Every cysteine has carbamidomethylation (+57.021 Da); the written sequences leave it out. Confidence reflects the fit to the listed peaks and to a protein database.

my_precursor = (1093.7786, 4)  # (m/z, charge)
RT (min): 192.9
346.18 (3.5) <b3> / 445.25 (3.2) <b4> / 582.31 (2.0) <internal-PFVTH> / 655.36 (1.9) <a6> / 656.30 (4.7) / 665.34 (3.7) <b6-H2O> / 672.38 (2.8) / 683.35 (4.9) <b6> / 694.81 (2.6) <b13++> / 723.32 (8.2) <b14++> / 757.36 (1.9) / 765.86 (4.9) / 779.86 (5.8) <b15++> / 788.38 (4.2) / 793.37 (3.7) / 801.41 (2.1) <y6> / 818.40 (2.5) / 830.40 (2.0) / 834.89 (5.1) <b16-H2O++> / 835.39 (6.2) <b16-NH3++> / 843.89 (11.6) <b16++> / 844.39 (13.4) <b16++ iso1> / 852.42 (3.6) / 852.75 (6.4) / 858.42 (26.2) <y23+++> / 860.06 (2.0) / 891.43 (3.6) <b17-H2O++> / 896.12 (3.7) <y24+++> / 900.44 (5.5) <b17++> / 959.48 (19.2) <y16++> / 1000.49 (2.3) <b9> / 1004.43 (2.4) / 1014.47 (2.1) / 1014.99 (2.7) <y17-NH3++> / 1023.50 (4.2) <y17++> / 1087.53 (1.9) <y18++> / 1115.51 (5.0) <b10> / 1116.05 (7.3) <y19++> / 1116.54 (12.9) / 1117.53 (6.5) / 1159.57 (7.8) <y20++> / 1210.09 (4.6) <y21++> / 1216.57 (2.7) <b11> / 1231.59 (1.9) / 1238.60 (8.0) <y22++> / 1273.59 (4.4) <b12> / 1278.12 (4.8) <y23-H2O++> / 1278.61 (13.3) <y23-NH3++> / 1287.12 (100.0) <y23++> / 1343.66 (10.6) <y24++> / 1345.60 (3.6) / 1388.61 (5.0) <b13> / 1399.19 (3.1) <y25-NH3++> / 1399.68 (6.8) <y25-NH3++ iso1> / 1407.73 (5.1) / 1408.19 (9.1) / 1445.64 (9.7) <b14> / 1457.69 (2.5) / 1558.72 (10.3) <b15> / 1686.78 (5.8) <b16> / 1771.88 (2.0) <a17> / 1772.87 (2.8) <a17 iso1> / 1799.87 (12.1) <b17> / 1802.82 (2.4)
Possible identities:
1) TPFVTHPGYDTGN(+0.98)GIQLPGTSGQQPSVGQQMIFEEHGFRR	99%
Mods: deamidation on N13
Error: +2.0 ppm
Matched intensity: 81%

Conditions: Biological source: Homo sapiens. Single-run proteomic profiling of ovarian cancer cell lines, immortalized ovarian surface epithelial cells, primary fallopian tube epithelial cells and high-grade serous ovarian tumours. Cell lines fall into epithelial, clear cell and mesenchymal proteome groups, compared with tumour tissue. Sample conditions: material: high-grade serous ovarian tumour tissue; clinical group: high-grade serous ovarian cancer. The sample was digested using trypsin. How were the ions fragmented? By HCD.